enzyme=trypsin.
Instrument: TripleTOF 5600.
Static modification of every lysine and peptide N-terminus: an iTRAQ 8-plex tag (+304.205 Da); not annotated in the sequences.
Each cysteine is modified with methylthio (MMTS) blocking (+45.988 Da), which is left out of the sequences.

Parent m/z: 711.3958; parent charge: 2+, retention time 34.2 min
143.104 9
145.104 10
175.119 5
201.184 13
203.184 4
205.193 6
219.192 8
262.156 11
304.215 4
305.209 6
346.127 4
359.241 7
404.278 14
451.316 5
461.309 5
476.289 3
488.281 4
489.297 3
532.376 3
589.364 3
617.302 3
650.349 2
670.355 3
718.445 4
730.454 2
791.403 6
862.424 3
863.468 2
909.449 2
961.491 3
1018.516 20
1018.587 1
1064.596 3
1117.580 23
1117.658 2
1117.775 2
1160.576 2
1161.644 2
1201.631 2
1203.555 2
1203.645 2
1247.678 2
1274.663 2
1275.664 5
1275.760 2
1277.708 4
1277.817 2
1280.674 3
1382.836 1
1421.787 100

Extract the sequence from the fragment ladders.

From precursor m/z 711.3958 and charge 2+, the neutral mass comes to 1420.777 Da.

Here is the y series, read from the C-terminus and starting from water plus a proton (19.018):
y1 175.119: +156.101 = R
y3 359.241: +184.122 = a gap that may be A + L/I (this step gives no order)
y4 488.281: +129.040 = E
y 791.403: +303.122 = a gap that may be M(+15.99) + R (this step gives no order)
y 862.424: +71.021 = A
y 961.491: +99.067 = V
y 1018.516: +57.025 = G
Delta mass, final y ion to intact peptide (MH+): 403.27 = V with the terminal +304.21

b ladder, read from the N-terminal end, beginning with a proton (1.007):
b1 404.278: +403.271 = V with the terminal +304.21
b2 461.309: +57.031 = G
b 718.445: +257.136 = a gap that may be A + W, or R + T (this step gives no order)
b 1247.678: +529.233 = residues not identified by this step
MH+ - H2O - last b ion: 156.10 = R

From b 718.445, y 791.403 and the neutral mass: 87.06 = S
From b 718.445, y 488.281 and the neutral mass: 216.07 = a gap that may be D + T, or E + S (this step gives no order)

Combined: VGVAS{216.07}E{184.122}R. These steps give only the mass of each gap.

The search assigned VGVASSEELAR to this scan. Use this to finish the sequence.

SE weighs 216.075, for the gap of 216.07.
LA weighs 184.121, for the gap of 184.122.
The peptide's calculated mass is 1420.783 Da.

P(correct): 99%
Identified fragments:
| m/z | ion |
|---|---|
| 175.119 | y1 |
| 359.241 | y3 |
| 488.281 | y4 |
| 791.403 | y7 |
| 862.424 | y8 |
| 961.491 | y9 |
| 1018.516 | y10 |
| 404.278 | b1 |
| 461.309 | b2 |
| 718.445 | b5 |
| 1247.678 | b10 |
| 532.376 | a3 |
| 1421.787 | prec |
| 346.127 | SEE internal |